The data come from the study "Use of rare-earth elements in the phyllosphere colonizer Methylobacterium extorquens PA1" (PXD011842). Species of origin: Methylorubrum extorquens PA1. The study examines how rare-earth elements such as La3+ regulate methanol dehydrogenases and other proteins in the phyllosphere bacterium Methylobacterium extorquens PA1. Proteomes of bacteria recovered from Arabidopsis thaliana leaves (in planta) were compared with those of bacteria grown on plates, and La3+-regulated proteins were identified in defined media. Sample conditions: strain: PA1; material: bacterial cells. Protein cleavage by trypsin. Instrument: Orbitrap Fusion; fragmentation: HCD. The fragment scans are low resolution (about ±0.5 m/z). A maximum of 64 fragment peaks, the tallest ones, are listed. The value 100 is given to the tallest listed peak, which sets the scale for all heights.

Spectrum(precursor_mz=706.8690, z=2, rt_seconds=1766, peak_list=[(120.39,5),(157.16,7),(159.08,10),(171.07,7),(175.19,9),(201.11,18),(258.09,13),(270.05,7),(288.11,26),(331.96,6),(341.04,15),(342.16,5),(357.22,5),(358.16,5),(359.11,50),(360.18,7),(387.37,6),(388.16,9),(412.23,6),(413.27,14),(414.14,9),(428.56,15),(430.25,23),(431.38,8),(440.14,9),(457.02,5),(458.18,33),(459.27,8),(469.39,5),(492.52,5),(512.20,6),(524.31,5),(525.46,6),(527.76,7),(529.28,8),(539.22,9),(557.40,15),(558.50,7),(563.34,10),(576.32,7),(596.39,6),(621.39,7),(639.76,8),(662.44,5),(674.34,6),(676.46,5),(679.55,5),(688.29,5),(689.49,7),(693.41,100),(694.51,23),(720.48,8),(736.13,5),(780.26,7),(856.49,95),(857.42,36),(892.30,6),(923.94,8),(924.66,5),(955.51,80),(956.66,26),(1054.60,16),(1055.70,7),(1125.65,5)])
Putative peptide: TGEAVVYPAHGVGR
Chance of being right: 0.99
Elemental formula: C62H97N19O19
Cleavages seen: 9 of 13
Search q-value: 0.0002
Protein match: CarD family transcriptional regulator (BK022_12415, A0A1S1P0B5)
Location: 17-30
Species: Methylorubrum extorquens
Observed mass: 1411.723 Da
Stretches of unproven order: T1-G2, A9-H10, G11-G13
Annotation: 693.41: y7; 856.49: y8; 955.51: y9; 359.11: b4; 857.42: y8 M+1; 458.18: b5; 288.11: b3; 956.66: y9 M+1; 694.51: y7 M+1; 430.25: a5; 1054.60: y10; 341.04: b4-H2O; 557.40: b6; 159.08: b2; 563.34: y11^2; 440.14: b5-H2O; 539.22: b6-H2O; 388.16: y4; 175.19: y1; 529.28: a6; 720.48: b7; 459.27: b5 M+1; 360.18: b4 M+1; 527.76: y10^2; 1055.70: y10 M+1; 157.16: y1-H2O; 270.05: b3-H2O; 558.50: b6 M+1; 596.39: y6; 676.46: y7-NH3; 1125.65: y11